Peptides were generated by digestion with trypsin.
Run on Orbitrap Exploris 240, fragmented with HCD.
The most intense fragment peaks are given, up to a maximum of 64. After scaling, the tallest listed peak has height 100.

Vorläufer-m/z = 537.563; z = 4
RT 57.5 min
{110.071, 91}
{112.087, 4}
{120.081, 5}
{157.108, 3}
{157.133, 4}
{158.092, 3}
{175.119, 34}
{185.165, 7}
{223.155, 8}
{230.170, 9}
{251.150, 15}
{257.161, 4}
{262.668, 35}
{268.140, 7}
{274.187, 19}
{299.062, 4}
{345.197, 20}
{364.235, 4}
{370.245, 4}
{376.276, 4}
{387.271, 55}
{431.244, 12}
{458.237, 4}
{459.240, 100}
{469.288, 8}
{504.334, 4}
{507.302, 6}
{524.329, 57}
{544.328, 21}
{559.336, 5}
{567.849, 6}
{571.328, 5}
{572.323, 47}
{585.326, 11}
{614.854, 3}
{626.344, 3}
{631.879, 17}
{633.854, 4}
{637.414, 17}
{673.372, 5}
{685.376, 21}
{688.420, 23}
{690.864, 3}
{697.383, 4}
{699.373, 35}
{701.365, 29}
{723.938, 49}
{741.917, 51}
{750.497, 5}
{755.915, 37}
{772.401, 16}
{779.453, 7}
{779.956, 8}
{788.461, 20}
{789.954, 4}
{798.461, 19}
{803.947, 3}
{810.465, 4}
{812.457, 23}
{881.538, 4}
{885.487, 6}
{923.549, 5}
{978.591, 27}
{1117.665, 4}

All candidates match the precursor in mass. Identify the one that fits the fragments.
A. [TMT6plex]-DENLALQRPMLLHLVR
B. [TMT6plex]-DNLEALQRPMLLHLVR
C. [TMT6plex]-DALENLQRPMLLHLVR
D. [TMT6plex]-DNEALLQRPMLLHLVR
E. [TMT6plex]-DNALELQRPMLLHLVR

[TMT6plex]-DNLEALQRPMLLHLVR, listed as B.

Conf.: very high
Peak assignments: 110.071 (immonium H), 112.087 (immonium R-NH3), 157.108 (y1-H2O+), 158.092 (y1-NH3+), 175.119 (y1+), 223.155 (int(LH-CO)), 230.170 (whole tag), 251.150 (int(LH)), 257.161 (y2-NH3+), 262.668 (y4++), 274.187 (y2+), 345.197 (b1+), 364.235 (int(LLH)), 370.245 (y3-NH3+), 387.271 (y3+), 431.244 (a2+), 459.240 (b2+), 469.288 (int(ALQR)), 507.302 (y4-NH3+), 524.329 (y4+), 544.328 (a3+), 559.336 (y9-NH3++), 567.849 (y9++), 572.323 (b3+), 585.326 (b8++), 631.879 (y10++), 633.854 (b9++), 637.414 (y5+), 673.372 (a4+), 688.420 (y11++), 690.864 (b10-NH3++), 699.373 (b10++), 701.365 (b4+), 723.938 (y12++), 750.497 (y6+), 755.915 (b11++), 772.401 (b5+), 779.453 (y13-H2O++), 779.956 (y13-H2O++ isotope), 788.461 (y13++), 803.947 (b12-NH3++), 812.457 (b12++), 881.538 (y7+), 885.487 (b6+), 978.591 (y8+), 1117.665 (y9-NH3+)